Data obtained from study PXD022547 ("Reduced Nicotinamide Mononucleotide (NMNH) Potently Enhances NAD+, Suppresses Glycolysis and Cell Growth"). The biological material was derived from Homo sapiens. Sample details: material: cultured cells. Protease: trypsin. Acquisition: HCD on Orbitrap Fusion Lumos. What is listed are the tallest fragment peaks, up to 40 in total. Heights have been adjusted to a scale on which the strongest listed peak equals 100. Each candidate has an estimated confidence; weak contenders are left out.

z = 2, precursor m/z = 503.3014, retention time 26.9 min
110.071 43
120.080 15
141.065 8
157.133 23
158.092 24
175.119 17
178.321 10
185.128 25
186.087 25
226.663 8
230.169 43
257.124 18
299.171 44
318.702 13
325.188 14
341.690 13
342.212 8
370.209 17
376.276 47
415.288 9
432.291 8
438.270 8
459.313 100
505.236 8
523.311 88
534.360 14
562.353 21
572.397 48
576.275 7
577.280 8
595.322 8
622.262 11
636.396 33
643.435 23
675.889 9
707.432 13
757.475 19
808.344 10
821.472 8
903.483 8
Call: IANAIM(ox)K(tmt) - 0.99
Theoretical neutral mass: 1004.5891 Da
Mass error: -0.9 ppm
Matched intensity: 64%
Backbone bonds with an ion: 5 of 6
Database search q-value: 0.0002
Protein's organism: Homo sapiens
Precursor neutral mass: 1004.588 Da
Order not fixed by the main ion series: I1-A2
Annotation: y(1) +K(tmt) (376.28), y(2) +M(ox) (523.31), y(3) +I (636.40), y(4) +A (707.43), y(5) +N (821.47), b(2) +IA (185.13), b(3) +N (299.17), b(4) +A (370.21), y(2)-CH4SO (459.31), y(3)-CH4SO (572.40), y(4)-CH4SO (643.44), y(5)-CH4SO (757.48), a(2) (157.13), a(4) (342.21), internal ANA (257.12), cleaved tag (230.17)